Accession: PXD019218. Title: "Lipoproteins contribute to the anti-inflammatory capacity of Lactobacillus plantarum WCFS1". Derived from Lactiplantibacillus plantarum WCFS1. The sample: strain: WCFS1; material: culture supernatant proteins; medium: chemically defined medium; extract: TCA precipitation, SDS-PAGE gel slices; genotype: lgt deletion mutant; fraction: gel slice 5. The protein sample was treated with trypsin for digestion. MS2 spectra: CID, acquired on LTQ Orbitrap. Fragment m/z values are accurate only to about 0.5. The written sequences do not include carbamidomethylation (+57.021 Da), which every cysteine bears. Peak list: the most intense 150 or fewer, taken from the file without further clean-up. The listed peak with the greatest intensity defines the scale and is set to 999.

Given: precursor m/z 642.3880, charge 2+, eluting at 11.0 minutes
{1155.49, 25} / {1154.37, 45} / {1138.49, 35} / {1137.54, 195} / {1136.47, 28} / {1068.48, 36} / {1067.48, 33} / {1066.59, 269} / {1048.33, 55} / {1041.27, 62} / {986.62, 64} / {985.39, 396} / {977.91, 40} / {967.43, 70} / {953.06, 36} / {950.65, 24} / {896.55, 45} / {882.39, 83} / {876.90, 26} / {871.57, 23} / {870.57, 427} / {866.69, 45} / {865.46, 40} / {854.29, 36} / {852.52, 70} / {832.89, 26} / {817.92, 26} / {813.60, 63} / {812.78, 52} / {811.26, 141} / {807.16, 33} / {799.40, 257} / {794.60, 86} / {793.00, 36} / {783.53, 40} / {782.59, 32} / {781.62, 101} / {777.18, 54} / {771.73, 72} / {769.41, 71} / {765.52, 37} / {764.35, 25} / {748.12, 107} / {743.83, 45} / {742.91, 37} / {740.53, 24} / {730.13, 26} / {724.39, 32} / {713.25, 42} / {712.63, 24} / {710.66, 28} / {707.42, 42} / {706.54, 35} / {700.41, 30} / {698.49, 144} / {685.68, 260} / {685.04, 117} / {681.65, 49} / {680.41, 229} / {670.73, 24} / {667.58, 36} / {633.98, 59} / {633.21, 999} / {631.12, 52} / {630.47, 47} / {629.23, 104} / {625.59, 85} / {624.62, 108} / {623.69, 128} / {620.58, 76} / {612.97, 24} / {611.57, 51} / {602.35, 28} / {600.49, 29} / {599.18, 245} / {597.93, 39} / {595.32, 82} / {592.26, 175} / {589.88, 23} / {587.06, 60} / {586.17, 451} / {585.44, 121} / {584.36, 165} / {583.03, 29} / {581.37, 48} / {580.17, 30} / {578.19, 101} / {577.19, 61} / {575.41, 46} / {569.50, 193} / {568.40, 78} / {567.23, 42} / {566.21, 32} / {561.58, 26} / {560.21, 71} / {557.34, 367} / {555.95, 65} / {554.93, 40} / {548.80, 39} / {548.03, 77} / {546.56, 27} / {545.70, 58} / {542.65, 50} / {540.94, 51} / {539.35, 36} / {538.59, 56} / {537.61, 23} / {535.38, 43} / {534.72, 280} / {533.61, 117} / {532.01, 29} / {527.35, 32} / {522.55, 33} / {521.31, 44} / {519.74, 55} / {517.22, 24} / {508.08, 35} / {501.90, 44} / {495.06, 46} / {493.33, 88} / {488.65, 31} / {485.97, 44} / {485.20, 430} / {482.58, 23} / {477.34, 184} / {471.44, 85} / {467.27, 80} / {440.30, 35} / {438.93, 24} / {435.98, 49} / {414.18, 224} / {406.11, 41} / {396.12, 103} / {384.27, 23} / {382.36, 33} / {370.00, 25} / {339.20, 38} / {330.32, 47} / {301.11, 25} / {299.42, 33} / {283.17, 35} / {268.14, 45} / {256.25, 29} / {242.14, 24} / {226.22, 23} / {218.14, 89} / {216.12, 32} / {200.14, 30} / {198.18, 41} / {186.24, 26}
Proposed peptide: LGKN[Deamidated]GKVTPGIAK 0.99
Modified residues: deamidation on N4; Calculated monoisotopic mass: 1282.7609 Da; Precursor error: +0.4 ppm; Matched intensity: 44%; Bond coverage: 10 of 12; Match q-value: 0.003; From protein: Oligopeptide ABC transporter, substrate binding protein (oppA, F9UN51); Residues: 71-83; Order not shown by the fragments: L1-G2, G5-K6
Peaks accounted for: y2 = 218.14, b4-H2O = 396.12, b4 = 414.18, y5-H2O = 467.27, b10²⁺ = 477.34, y5 = 485.20, y10²⁺ = 493.33, y11²⁺ = 557.34, y6 = 586.17, y6 13C = 587.06, b6 = 599.18, parent-H2O²⁺ = 633.21, b7-H2O = 680.41, b7 = 698.49, b8 = 799.40, y9 = 870.57, y9 13C = 871.57, b9 = 896.55, y10 = 985.39, b11 = 1066.59, b11 13C = 1067.48, b12 = 1137.54, b12 13C = 1138.49